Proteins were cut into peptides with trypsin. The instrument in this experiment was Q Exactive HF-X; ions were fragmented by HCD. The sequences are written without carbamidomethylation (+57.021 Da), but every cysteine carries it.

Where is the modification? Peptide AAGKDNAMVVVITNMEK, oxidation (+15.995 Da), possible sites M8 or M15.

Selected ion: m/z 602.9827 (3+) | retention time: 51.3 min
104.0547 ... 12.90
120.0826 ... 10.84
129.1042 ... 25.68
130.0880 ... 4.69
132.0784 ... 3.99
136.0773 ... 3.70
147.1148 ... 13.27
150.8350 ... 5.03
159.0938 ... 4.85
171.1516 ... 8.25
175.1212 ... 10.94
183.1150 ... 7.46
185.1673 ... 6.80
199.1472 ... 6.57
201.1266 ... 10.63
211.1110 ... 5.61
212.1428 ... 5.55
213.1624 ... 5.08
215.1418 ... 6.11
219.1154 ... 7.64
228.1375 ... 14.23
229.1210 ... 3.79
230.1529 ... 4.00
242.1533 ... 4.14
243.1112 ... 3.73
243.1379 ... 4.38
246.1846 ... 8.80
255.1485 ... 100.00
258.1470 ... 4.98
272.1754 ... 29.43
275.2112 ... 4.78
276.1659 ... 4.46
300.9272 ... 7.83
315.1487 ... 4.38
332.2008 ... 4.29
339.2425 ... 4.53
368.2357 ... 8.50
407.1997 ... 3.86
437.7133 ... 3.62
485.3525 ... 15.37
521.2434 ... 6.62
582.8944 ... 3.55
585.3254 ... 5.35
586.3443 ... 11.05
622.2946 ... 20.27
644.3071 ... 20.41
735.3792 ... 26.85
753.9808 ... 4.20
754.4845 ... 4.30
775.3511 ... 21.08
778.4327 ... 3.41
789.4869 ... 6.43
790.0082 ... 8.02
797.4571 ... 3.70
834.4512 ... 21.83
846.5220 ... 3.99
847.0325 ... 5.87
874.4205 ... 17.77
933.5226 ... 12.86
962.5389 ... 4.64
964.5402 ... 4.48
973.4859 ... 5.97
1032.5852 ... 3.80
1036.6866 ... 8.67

On the basis of y6 at 735.3792, b8 at 775.3511 and y7 at 834.4512, the site that fits is M8, not M15. So it is M8: AAGKDNAM(ox)VVVITNMEK.

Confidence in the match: high, 99%
Marked peaks: 104.0547 [Imm-M]; 129.1042 [y1-H2O]; 130.0880 [y1-NH3]; 147.1148 [y1]; 258.1470 [y2-H2O]; 407.1997 [y3]; 437.7133 [b9 2+]; 521.2434 [y4]; 622.2946 [y5]; 735.3792 [y6]; 775.3511 [b8]; 834.4512 [y7]; 874.4205 [b9]; 933.5226 [y8]; 973.4859 [b10]; 1032.5852 [y9]